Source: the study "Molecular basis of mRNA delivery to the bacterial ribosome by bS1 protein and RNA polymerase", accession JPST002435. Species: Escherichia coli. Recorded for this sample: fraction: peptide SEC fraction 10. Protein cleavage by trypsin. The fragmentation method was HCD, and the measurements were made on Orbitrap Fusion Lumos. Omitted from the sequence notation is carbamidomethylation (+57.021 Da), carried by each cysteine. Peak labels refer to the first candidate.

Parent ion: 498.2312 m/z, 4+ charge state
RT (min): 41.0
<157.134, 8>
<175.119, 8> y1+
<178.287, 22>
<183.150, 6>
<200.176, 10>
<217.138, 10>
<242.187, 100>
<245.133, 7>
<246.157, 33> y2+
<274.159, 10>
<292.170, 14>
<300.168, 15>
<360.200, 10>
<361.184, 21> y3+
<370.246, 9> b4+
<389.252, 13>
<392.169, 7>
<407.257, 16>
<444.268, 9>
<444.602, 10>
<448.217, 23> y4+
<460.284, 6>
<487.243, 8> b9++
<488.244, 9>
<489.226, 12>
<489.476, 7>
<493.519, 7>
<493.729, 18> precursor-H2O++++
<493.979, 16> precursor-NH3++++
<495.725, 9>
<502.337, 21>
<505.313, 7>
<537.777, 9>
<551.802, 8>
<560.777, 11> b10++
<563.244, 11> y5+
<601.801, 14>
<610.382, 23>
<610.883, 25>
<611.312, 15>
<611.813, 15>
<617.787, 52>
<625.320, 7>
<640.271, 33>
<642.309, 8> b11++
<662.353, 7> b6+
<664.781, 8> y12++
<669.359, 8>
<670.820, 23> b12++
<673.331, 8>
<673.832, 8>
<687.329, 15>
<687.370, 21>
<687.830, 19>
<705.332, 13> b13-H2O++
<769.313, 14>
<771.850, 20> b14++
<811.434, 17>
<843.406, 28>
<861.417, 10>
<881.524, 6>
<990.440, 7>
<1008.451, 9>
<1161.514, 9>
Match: KGLAEYSSHFYGSDSDAR (almost certain)
Mods: none
Chemical formula: C86H124N24O31
Calculated monoisotopic mass: 1988.8864 Da
Precursor error: +4.6 ppm
Matched intensity: 25%
Backbone bonds with an ion: 11 of 17
Protein match: Ribosomal RNA large subunit methyltransferase K/L (rlmL, Q8XDB2)
Residues: 249-266
Organism: Escherichia coli